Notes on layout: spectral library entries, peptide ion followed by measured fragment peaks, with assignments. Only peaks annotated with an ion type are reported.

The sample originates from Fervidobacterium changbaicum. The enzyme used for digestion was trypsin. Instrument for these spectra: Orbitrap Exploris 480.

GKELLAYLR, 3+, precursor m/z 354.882
136.076   76 imm. Y / 158.092   18 y(1)-NH3 / 175.119   67 y(1) /
186.124   28 b(2) / 288.203   67 y(2) / 297.156   30 b(3)-H2O /
428.250   28 b(4) / 451.267   100 y(3) / 522.305   88 y(4)
Match probability: 99%

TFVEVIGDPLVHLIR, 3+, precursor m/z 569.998
120.081   21 imm. F / 175.119   7 y(1) / 183.149   7 internal PL-CO /
185.164   14 internal VI-CO / 201.124   32 internal VE-CO / 211.108   3 internal VE-H2O /
211.143   5 internal PL / 213.160   5 internal VI / 221.128   100 a(2) /
229.118   47 internal VE / 249.123   47 b(2) / 286.140   9 internal IGD /
328.186   13 internal VEV / 348.191   7 b(3) / 401.286   8 y(3) /
424.278   33 y(7)++ / 477.237   6 b(4) / 481.792   5 y(8)++ /
510.304   11 y(9)++ / 538.345   22 y(4) / 566.846   10 y(10)++ /
637.409   15 y(5) / 750.496   7 y(6) / 847.547   59 y(7) /
962.579   7 y(8) / 1019.596   40 y(9) / 1132.684   18 y(10)
Match probability: 99%

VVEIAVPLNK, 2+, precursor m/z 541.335
129.102   19 y(1)-H2O / 130.086   4 y(1)-NH3 / 143.118   6 internal AV-CO /
147.113   6 y(1) / 157.134   3 internal IA-CO / 171.112   3 internal AV /
171.149   86 a(2) / 183.149   6 internal PL-CO / 185.129   2 internal IA /
197.129   6 internal VP / 199.144   49 b(2) / 201.123   7 internal VE-CO /
211.144   8 internal PL / 228.137   3 internal LN / 229.118   10 internal VE /
244.130   4 y(2)-NH3 / 261.155   22 y(2) / 268.166   2 internal AVP /
296.160   4 internal EIA-H2O / 314.170   8 internal EIA / 325.187   12 internal PLN /
328.186   18 b(3) / 374.239   3 y(3) / 413.239   5 internal VEIA /
424.254   14 internal VPLN / 442.268   6 y(8)++ / 453.283   4 y(4)-H2O /
454.268   8 y(4)-NH3 / 471.292   100 y(4) / 512.311   3 b(5) /
570.362   12 y(5) / 641.399   18 y(6) / 754.480   12 y(7) /
865.524   3 y(8)-H2O / 866.500   2 y(8)-NH3 / 883.529   20 y(8)
Match probability: 99%

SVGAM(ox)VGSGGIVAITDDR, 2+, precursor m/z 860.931
159.112   13 a(2) / 175.119   26 y(1) / 187.108   7 b(2) /
219.079   4 internal AM(ox) / 219.116   8 internal M(ox)V-CO / 226.119   2 b(3)-H2O /
244.129   18 b(3) / 247.111   6 internal M(ox)V / 276.101   24 internal GAM(ox) /
287.171   2 a(4) / 290.145   29 y(2) / 297.155   3 b(4)-H2O /
304.130   2 internal M(ox)VG / 315.166   13 b(4) / 375.169   8 internal VGAM(ox) /
398.199   3 b(5)-CH4SO / 405.171   5 y(3) / 434.208   4 a(5) /
444.189   8 b(5)-H2O / 462.200   9 b(5) / 497.274   6 b(6)-CH4SO /
506.219   27 y(4) / 533.275   7 a(6) / 543.255   2 b(6)-H2O /
554.294   2 b(7)-CH4SO / 561.273   2 b(6) / 572.285   2 y(12)-NH3++ /
618.289   3 b(7) / 619.302   13 y(5) / 690.339   22 y(6) /
789.409   22 y(7) / 902.488   5 y(8) / 959.512   14 y(9) /
1016.538   31 y(10) / 1103.569   26 y(11) / 1142.583   5 y(12)-H2O /
1160.589   100 y(12) / 1241.656   2 y(13)-H2O / 1259.655   40 y(13) /
1342.692   7 y(14)-CH4SO / 1406.690   6 y(14) / 1470.749   5 y(16)-CH4SO
Match probability: 99%

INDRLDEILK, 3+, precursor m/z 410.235
129.102   71 y(1)-H2O / 130.086   68 y(1)-NH3 / 147.113   100 y(1) /
199.180   5 internal IL-CO / 227.177   3 internal IL / 228.134   3 b(2) /
242.186   9 y(2)-H2O / 243.135   3 internal EI / 260.197   40 y(2) /
373.279   5 y(3) / 385.216   3 internal DRL / 386.177   4 internal NDR /
443.770   9 y(7)++ / 500.246   4 internal DRLD / 501.285   18 y(8)++ /
502.319   7 y(4) / 549.794   19 y(9)-NH3++ / 558.305   81 y(9)++ /
828.420   16 a(7) / 838.406   4 b(7)-H2O / 839.385   15 b(7)-NH3 /
856.414   82 b(7) / 941.500   25 a(8) / 952.472   6 b(8)-NH3 /
969.500   36 b(8)
Match probability: 98%